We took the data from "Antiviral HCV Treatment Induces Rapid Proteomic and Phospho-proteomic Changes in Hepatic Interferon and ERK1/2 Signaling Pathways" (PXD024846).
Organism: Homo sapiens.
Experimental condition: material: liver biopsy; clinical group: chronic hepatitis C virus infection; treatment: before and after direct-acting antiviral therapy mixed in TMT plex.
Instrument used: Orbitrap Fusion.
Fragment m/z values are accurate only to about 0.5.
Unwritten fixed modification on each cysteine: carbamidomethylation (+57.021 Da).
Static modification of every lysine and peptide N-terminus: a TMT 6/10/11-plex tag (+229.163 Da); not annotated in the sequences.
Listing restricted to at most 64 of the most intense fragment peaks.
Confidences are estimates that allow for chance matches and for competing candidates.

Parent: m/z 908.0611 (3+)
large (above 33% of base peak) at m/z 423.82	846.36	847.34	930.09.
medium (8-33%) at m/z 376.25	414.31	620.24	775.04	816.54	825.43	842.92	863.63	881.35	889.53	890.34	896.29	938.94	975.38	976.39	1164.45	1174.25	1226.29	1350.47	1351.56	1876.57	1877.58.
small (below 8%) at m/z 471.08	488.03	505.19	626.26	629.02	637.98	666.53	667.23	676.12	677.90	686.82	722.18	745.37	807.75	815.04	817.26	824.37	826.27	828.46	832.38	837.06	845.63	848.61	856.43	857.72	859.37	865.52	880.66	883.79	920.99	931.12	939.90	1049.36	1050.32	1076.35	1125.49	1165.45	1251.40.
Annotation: 376.25 y1; 414.31 b2; 423.82 y5^2; 505.19 y2; 620.24 y3; 626.26 b10^2; 637.98 y9-H3PO4^2; 686.82 y9^2; 745.37 b5; 775.04 b13-H3PO4^2; 825.43 b14-H3PO4^2; 832.38 b6; 846.36 y5; 847.34 y5 iso1; 890.34 b15-H3PO4^2; 930.09 b15-H2O^2; 938.94 b15^2; 975.38 y6; 1049.36 b8; 1050.32 b8 iso1; 1076.35 y7; 1164.45 b9; 1165.45 b9 iso1; 1174.25 b19^2; 1251.40 b10; 1350.47 b11; 1351.56 b11 iso1; 1876.57 b15; 1877.58 b15 iso1
Candidates: {"AISEDSGCDSVT[Phospho]DTEPEDEK": 0.90, "AISEDSGCDSVTDT[Phospho]EPEDEK": 0.10}
The doubt is over which residue is modified.
Chemical formula: C101[13C]8H175N24[15N]2O50PS | Bonds covered: 13 of 19 | Source protein: Phosphoinositide 3-kinase adapter protein 1 (PIK3AP1, Q6ZUJ8) | Position in protein: 140-159 | Species: Homo sapiens | Observed mass: 2721.161 Da | Stretches of unproven order: A1-I2, S3-D5, G7-C8, T12-D13, P16-E17